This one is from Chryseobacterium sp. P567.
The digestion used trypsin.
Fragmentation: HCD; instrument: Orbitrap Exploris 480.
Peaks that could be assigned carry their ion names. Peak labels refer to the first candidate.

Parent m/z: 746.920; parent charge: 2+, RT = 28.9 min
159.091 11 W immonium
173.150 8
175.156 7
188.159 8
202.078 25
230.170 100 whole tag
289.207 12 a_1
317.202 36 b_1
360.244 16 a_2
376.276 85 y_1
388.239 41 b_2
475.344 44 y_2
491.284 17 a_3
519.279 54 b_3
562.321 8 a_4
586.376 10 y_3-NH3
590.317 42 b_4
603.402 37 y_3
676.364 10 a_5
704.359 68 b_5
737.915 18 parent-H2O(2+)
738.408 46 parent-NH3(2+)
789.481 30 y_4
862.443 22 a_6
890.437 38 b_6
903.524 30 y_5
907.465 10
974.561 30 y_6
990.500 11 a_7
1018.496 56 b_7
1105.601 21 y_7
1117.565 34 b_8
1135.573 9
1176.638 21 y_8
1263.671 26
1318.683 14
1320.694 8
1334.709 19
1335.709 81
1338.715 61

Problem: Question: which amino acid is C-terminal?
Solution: It is lysine (K).

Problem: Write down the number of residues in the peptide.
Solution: Residue count: 9.

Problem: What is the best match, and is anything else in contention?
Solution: (tmt)-SAMANWQVK(tmt) (confident, 99%)

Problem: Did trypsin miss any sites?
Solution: Missed cleavages: none.

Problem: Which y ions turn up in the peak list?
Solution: y1, y2, y3, y4, y5, y6, y7 and y8.

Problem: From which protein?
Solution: Large ribosomal subunit protein uL22 (rplV, A0A0N0ZX59, Chryseobacterium indologenes), residues 70 to 78.